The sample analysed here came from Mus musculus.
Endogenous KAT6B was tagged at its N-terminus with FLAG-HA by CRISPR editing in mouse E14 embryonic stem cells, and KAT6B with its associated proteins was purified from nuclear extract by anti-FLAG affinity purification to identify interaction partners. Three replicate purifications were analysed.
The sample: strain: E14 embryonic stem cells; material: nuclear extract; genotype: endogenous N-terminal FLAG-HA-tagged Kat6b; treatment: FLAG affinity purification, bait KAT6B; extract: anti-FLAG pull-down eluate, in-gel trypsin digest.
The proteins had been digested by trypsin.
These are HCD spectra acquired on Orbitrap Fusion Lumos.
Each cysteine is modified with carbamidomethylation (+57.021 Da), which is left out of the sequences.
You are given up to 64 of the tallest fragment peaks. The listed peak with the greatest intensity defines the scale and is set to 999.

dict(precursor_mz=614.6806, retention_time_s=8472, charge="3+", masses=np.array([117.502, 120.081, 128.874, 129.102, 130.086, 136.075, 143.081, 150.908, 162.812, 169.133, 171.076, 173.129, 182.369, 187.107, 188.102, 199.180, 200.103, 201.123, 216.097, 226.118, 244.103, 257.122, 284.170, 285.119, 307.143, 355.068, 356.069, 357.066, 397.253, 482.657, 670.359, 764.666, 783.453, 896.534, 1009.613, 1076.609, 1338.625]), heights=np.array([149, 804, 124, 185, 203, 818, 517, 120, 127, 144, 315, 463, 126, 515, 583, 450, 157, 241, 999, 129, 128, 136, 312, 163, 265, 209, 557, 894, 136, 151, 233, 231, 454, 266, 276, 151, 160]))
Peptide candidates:
1. NTSLAGAAFLLLCLLHK: fairly high, 90%
Modifications: only the fixed ones; Error: -1.8 ppm; Intensity explained: 40%; Cleavages seen: 7 of 16; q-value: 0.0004; Order not shown by the fragments: N1-T2, S3-F9, C13-L14, H16-K17
Fragment matches:
| m/z | ion |
|---|---|
| 284.170 | y2 +HK |
| 397.253 | y3 +L |
| 670.359 | y5 +CL |
| 783.453 | y6 +L |
| 896.534 | y7 +L |
| 1009.613 | y8 +L |
| 216.097 | b2 +NT |
| 129.102 | y1-18 |
| 130.086 | y1-17 |
| 285.119 | b3-18 |
| 188.102 | a2 |
| 200.103 | internal AGA |
| 120.081 | immonium F |